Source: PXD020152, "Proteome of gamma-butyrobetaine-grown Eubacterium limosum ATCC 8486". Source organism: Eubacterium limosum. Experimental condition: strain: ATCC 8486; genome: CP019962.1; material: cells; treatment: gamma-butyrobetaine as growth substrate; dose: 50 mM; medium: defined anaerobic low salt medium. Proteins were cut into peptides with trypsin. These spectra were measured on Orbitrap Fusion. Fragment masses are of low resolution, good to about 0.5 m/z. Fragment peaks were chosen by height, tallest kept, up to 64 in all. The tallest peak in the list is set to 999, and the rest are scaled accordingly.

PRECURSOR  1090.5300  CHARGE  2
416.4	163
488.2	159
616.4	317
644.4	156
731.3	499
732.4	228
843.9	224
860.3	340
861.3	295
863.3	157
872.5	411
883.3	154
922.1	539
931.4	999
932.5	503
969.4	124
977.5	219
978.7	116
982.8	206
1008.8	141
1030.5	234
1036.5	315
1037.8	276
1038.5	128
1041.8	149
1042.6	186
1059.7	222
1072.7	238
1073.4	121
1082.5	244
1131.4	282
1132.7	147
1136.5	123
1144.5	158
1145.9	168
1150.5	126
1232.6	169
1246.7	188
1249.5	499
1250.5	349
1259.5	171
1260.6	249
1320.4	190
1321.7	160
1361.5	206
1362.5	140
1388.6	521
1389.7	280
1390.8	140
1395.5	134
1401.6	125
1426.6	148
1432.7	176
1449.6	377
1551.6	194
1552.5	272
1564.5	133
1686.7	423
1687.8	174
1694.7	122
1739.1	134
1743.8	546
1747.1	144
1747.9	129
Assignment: LLTDWYEDNVAEDSIQLR 99%
Modifications: none
Calculated monoisotopic mass: 2179.0433 Da
Mass error: +1.0 ppm
Bond coverage: 10 of 17
Protein match: V-type ATP synthase alpha chain (atpA, A0AAC9QWM9)
Residues: 446-463
Organism: Eubacterium limosum
Fragment assignments: 931.4 [y8], 1388.6 [y12], 932.5 [y8 isotope], 731.3 [y6], 1249.5 [b10], 1449.6 [b12], 1250.5 [b10 isotope], 860.3 [y7], 616.4 [y5], 1036.5 [b8], 1389.7 [y12 isotope], 1030.5 [y9], 732.4 [y6 isotope], 977.5 [y16++], 1551.6 [y13], 1320.4 [b11], 1259.5 [y11], 1144.5 [y10], 1564.5 [b13], 1150.5 [b9]